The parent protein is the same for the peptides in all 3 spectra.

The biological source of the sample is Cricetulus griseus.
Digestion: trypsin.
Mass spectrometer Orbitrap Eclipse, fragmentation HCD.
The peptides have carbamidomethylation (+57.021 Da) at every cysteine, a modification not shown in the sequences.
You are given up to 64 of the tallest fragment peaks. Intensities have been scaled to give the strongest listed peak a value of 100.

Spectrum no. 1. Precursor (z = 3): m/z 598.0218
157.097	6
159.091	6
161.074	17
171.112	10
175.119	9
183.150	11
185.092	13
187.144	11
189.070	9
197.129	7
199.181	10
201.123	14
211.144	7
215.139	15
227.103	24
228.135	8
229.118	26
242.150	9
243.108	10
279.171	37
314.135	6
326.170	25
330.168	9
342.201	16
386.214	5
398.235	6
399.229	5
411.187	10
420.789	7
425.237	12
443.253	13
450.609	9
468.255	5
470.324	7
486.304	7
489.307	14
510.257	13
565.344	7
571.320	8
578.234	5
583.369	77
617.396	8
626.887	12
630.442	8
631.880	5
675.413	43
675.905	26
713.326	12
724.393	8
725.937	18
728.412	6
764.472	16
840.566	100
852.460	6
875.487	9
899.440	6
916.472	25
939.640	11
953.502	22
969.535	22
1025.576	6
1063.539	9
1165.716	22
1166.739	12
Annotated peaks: internal-PS-CO = 157.10, y1 = 175.12, internal-PL-CO = 183.15, internal-PS = 185.09, internal-LT-CO = 187.14, internal-VP = 197.13, a2 = 201.12, internal-PL = 211.14, internal-LT = 215.14, internal-PE = 227.10, b2 = 229.12, internal-SPE = 314.14, internal-PEV = 326.17, internal-DLT = 330.17, b3 = 342.20, internal-PSPE = 411.19, y7^2 = 420.79, b4-H2O = 425.24, b4 = 443.25, y8^2 = 470.32, internal-PSPEV = 510.26, y10^2 = 583.37, y11^2 = 626.89, y5 = 630.44, y12^2 = 675.41, b7 = 724.39, y13^2 = 725.94, y7 = 840.57, y8 = 939.64, y10 = 1165.72
Proposed peptides:
  LDLTPSPEVPLTILKR, 99%

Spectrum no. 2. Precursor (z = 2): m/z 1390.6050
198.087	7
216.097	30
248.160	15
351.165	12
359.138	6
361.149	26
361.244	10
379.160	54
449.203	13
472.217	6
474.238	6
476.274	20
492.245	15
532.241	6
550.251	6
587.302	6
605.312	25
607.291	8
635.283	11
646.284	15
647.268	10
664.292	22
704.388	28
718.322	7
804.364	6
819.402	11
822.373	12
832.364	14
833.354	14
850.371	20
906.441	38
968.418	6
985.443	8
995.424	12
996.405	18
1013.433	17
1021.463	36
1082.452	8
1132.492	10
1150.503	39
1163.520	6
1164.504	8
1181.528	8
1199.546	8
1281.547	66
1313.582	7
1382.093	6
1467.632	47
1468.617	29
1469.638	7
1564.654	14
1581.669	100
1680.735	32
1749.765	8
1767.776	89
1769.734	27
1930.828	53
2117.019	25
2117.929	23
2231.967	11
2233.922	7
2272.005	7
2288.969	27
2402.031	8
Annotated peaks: b2-H2O = 198.09, b2 = 216.10, y2 = 248.16, a3 = 351.17, b3-H2O = 361.15, y3 = 361.24, b3 = 379.16, internal-YLGD = 449.20, internal-LGDW = 472.22, b4-H2O = 474.24, y4 = 476.27, b4 = 492.25, b5-NH3 = 532.24, y5-H2O = 587.30, y5 = 605.31, b6-H2O = 646.28, b6-NH3 = 647.27, b6 = 664.29, y6 = 704.39, y7 = 819.40, a7 = 822.37, b7-H2O = 832.36, b7-NH3 = 833.35, b7 = 850.37, y8 = 906.44, a8 = 985.44, b8-H2O = 995.42, b8-NH3 = 996.41, b8 = 1013.43, y9 = 1021.46, b9-H2O = 1082.45, y10-H2O = 1132.49, y10 = 1150.50, b10-H2O = 1181.53, b10 = 1199.55, y11 = 1281.55, b11 = 1313.58, precursor-NH3^2 = 1382.09, y12 = 1467.63, y13-NH3 = 1564.65, y13 = 1581.67, y14 = 1680.74, y15-H2O = 1749.77, y15 = 1767.78, y16 = 1930.83, y18 = 2231.97, y19 = 2288.97, y20 = 2402.03
Proposed peptides:
  NTYLGDWYSVNWMEDSDVEDLTK, 99%

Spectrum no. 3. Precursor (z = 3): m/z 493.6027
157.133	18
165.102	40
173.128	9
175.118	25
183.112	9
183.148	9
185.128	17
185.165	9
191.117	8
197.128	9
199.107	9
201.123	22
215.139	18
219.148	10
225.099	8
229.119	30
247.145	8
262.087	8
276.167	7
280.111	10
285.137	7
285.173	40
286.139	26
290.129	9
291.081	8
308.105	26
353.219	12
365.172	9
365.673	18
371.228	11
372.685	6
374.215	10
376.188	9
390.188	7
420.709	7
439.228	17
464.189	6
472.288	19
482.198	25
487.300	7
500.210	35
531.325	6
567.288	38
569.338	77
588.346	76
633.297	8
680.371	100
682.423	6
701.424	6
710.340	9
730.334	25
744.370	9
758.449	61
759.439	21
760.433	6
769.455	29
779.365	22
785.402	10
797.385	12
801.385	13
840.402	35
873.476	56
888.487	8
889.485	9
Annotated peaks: y1 = 175.12, b2 = 225.10, y2 = 276.17, y5^2 = 285.17, b6-H2O^2 = 290.13, b8-H2O^2 = 390.19, y4 = 472.29, b5-H2O = 482.20, b5 = 500.21, y5 = 569.34, y6 = 682.42, b7 = 710.34, y7 = 769.46, b8-H2O = 779.37, b8 = 797.39
Proposed peptides:
  HSTSSPISLPPVTR, 99%
Likely also present: IDGITIQAR, charge 2, m/z 493.78; its peaks: b2 = 229.12, b3 = 286.14, y3 = 374.22, y4 = 487.30, y5 = 588.35, y7 = 758.45, y8 = 873.48

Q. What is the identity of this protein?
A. Legumain (Lgmn, G3I1H5).

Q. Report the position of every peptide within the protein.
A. NTYLGDWYSVNWMEDSDVEDLTK (231-253), HSTSSPISLPPVTR (293-306), LDLTPSPEVPLTILKR (307-322).

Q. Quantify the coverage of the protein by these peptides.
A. covered=53; length=438 residues; coverage=12%